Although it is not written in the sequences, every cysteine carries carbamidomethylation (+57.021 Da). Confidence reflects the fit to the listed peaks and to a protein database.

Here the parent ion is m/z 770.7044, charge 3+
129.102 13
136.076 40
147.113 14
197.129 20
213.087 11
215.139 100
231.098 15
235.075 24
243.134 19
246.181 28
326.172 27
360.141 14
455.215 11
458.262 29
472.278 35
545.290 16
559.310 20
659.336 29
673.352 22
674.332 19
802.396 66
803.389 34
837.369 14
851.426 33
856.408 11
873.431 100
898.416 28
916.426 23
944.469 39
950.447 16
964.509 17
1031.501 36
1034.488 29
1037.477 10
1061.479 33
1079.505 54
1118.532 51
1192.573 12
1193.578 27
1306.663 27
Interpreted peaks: y1 147.113 | y2 246.181 | y4 472.278 | y5 559.310 | y6 673.352 | y7 802.396 | y8 873.431 | y9 944.469 | y10 1031.501 | y11 1118.532 | y19++ 1034.488 | b2 243.134 | b8 916.426 | b10 1192.573 | y1-H2O 129.102 | y8-NH3 856.408 | b3-H2O 326.172 | b4-H2O 455.215 | b8-H2O 898.416 | b9-H2O 1061.479 | a2 215.139 | int. TE-H2O 213.087 | int. TE 231.098 | int. TEE 360.141 | Y immonium 136.076
Peptide: EITEEGKEYLSSAAENSPEVK [confident]
Modifications: none
Molecular formula: C98H156N24O40
Error: +0.1 ppm
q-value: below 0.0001
Protein match: Protein FATTY ACID EXPORT 3, chloroplastic (KIW84_033921, A0A9D4XY60)
Position in protein: 148-168
Species: Pisum sativum
Neutral mass: 2309.091 Da
Residues the ladder does not order: E1-I2, T3-E8, Y9-L10, P18-E19

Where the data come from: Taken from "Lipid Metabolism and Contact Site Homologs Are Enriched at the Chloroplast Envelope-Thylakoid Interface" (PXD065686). Sample: Lathyrus oleraceus. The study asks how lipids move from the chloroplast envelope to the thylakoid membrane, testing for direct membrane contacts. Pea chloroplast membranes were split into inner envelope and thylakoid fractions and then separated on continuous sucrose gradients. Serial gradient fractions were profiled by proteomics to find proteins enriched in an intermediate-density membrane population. Conditions of this sample: material: chloroplast membrane fraction; extract: sucrose gradient membrane fraction, in-gel tryptic digest. Peptides were generated by digestion with trypsin. Measurements were performed with Orbitrap Eclipse as the instrument.